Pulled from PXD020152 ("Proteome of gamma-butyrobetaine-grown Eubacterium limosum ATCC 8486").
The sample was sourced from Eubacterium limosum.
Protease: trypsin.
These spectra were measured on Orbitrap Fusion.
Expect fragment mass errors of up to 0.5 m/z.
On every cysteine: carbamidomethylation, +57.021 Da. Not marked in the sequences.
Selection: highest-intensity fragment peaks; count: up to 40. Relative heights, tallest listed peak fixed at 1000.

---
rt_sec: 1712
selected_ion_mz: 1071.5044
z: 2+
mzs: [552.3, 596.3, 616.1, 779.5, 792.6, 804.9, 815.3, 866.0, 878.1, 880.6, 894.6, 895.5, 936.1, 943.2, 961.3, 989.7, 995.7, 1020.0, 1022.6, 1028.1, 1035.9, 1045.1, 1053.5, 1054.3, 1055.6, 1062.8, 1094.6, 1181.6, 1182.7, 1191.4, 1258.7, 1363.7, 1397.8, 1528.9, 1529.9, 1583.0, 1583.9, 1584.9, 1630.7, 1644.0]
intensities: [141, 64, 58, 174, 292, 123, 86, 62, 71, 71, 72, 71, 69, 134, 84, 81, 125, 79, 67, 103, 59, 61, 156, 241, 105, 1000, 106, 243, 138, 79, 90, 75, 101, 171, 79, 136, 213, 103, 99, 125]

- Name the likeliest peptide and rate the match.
  EQLQDMTDSVTDKVNQYK [99%]

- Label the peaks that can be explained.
  1062.8 = parent-H2O++, 1181.6 = y10, 779.5 = y6, 1528.9 = y13, 552.3 = y4, 1182.7 = y10 isotope, 943.2 = y16++ or b8-H2O, 1644.0 = y14, 995.7 = y8, 1094.6 = y9, 1397.8 = y12, 961.3 = b8, 1529.9 = y13 isotope, 1363.7 = b12, 894.6 = y7, 596.3 = b5-H2O

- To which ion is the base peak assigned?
  Ion parent-H2O++ is the peak at m/z 1062.8: the whole peptide after loss of water.

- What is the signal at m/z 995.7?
  The annotation at m/z 995.7 is y8, which stands for the last 8 residues (TDKVNQYK), charge 1+.